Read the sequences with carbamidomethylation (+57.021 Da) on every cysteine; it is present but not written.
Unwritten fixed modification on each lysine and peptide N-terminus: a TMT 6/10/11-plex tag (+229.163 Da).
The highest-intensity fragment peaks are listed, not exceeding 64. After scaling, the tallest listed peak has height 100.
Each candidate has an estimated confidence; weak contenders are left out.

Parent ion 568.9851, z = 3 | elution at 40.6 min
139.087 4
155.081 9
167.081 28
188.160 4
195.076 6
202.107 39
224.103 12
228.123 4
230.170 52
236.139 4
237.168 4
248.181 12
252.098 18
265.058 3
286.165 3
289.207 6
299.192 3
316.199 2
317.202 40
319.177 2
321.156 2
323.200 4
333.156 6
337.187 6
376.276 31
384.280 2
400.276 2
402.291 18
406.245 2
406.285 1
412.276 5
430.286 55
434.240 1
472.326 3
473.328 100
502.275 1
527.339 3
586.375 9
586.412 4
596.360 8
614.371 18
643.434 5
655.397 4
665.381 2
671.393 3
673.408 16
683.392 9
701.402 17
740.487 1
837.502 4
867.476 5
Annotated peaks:
m/z 376.276: y1 +K
m/z 473.328: y2 +P
m/z 237.168: y2(2+)
m/z 586.412: y3 +L
m/z 643.434: y4 +G
m/z 740.487: y5 +P
m/z 317.202: b1 +S
m/z 430.286: b2 +L
m/z 527.339: b3 +P
m/z 614.371: b4 +S
m/z 701.402: b5 +S
m/z 412.276: b2-H2O
m/z 596.360: b4-H2O
m/z 683.392: b5-H2O
m/z 867.476: b7-H3PO4
m/z 289.207: a1
m/z 402.291: a2
m/z 586.375: a4
m/z 673.408: a5
m/z 155.081: PG internal
m/z 265.058: PS[Phospho] internal
m/z 230.170: whole tag
Candidate: SLPSSPS[Phospho]PGLPK, probability 95%
Mods: phosphorylation on S7
Elemental formula: C68[13C]8H128N15[15N]2O24P
Matched intensity: 70%
Cleavages seen: 10 of 11
Protein's organism: Homo sapiens
Order not shown by the fragments: P6-S7

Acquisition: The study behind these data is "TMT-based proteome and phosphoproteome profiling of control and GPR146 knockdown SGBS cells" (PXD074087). Sample species: Homo sapiens. Urea lysis, TCEP/chloroacetamide, Lys-C/trypsin digestion, HLB desalting; TiO2 phosphopeptide enrichment; TMT6plex labelling, pooling, high-pH RP fractionation; nLC1000 with 50 cm EasySpray C18, 70 min gradient, Orbitrap Fusion Lumos DDA positive mode, HCD. The sample was digested using trypsin. How were the spectra acquired? On Orbitrap Fusion Lumos, using HCD.